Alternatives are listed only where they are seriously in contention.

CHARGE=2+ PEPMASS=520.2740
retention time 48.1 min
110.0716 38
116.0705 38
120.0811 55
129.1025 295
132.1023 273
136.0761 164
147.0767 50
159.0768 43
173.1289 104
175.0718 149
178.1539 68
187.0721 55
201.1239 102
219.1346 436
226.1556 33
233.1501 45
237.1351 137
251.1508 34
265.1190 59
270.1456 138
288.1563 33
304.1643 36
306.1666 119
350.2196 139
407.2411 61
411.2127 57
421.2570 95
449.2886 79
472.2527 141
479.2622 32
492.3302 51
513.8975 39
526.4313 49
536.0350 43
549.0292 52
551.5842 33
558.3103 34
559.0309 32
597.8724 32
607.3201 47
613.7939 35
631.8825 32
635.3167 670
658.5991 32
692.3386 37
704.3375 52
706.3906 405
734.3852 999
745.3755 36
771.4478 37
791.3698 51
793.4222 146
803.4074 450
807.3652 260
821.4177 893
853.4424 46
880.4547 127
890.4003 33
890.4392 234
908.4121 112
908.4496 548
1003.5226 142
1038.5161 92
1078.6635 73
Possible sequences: {"SRVEYVSSL": 0.99}
PTMs: none | Precursor error: -1.1 ppm | Backbone bonds with an ion: 5 of 8 | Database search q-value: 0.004 | Protein's organism: Homo sapiens | Observed mass: 1038.533 Da | Order taken from the database: S1-E4
Peak identities: 132.1023 y1 +L; 219.1346 y2 +S; 306.1666 y3 +S; 472.2527 b4; 635.3167 b5 +Y; 734.3852 b6 +V; 821.4177 b7 +S; 411.2127 b7 2+; 908.4496 b8 +S; 201.1239 y2-H2O; 288.1563 y3-H2O; 803.4074 b7-H2O; 890.4392 b8-H2O; 607.3201 a5; 706.3906 a6; 793.4222 a7; 880.4547 a8; 147.0767 int SS-CO; 175.0718 int SS; 136.0761 imm. Y

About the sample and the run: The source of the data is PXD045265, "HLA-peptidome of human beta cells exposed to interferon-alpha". In terms of species, the sample is from Homo sapiens. These are peptides measured without any protease digest. Data acquired on Q Exactive HF.